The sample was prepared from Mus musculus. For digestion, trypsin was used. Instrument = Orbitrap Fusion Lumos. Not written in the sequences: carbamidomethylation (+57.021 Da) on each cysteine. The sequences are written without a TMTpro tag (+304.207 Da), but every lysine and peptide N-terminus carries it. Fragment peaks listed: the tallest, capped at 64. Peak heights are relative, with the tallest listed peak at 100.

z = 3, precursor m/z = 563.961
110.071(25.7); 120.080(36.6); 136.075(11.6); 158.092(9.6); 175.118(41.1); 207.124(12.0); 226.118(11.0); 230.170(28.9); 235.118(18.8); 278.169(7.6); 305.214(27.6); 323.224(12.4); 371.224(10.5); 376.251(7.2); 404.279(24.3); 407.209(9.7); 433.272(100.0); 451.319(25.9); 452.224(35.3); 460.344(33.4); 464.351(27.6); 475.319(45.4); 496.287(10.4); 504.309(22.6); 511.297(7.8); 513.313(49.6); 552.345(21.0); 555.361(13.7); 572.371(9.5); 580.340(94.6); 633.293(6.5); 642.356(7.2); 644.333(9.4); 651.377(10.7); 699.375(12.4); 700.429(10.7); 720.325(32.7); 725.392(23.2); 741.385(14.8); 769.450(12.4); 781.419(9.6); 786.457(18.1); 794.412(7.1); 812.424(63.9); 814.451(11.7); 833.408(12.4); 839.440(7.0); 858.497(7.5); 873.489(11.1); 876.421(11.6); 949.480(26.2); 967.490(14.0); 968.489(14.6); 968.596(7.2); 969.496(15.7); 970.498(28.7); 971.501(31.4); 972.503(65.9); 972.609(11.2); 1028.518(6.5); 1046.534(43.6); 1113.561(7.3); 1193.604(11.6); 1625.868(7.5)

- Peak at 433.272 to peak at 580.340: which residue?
  The difference is 147.068, which corresponds to phenylalanine (F), residue mass 147.068.

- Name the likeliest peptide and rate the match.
  #1 QFPHSM[Oxidation]EPQLR | 0.99

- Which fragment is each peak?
  m/z 433.27: b1
m/z 580.34: b2
m/z 812.42: y7-CH4SO
m/z 513.31: y4
m/z 1046.53: y9-CH4SO
m/z 175.12: y1
m/z 120.08: imm(F)
m/z 305.21: intact tag
m/z 949.48: y8-CH4SO
m/z 110.07: imm(H)
m/z 725.39: y6-CH4SO
m/z 552.35: a2
m/z 786.46: a4
m/z 814.45: b4
m/z 1193.60: y10-CH4SO
m/z 876.42: y7
m/z 496.29: y4-NH3
m/z 158.09: y1-NH3
m/z 1113.56: b7-CH4SO
m/z 642.36: y5

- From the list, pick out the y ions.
  y1, y4, y5 and y7.

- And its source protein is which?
  mRNA turnover protein 4 homolog (Mrto4, Q9D0I8), residues 144 to 154; number of other genes with the same peptide: 1.

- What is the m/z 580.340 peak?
  The peak at m/z 580.340 comes from b2, that is, the first 2 residues (QF), charge 1+.